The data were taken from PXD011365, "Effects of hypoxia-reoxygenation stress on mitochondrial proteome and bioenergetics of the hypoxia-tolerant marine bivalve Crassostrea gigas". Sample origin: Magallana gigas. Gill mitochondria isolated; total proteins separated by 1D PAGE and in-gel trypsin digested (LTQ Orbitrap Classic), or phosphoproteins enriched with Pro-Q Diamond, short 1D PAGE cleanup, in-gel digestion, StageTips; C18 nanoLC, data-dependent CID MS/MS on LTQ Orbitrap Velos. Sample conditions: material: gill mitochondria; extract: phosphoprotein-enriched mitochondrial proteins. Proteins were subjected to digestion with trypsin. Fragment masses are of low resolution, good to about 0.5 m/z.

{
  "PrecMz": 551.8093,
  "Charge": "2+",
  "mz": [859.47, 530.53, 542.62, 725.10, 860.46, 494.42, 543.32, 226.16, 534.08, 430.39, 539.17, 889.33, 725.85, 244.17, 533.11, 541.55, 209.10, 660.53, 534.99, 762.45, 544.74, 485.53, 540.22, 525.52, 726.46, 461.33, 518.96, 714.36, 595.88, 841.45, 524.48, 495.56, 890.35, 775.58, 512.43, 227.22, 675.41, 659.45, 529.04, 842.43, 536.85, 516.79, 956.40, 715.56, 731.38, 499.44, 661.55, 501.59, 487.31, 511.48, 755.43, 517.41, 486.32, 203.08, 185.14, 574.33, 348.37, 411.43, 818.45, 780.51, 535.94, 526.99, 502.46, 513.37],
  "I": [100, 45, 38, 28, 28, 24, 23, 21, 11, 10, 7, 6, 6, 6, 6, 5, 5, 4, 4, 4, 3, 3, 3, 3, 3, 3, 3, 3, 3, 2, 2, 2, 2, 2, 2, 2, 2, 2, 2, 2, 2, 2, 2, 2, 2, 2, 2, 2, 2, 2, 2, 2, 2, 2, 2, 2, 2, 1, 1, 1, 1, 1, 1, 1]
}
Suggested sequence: DKPSTLINSK
P(correct): 99%
Elemental formula: C47H83N13O17 | Calculated mass: 1101.6030 Da | Bonds covered: 5 of 9 | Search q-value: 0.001
Matched peaks:
859.47  y8
542.62  precursor-H2O(2+)
860.46  y8 13C
494.42  y9(2+)
226.16  b2-H2O
430.39  y8(2+)
244.17  b2
762.45  y7
461.33  y4
675.41  y6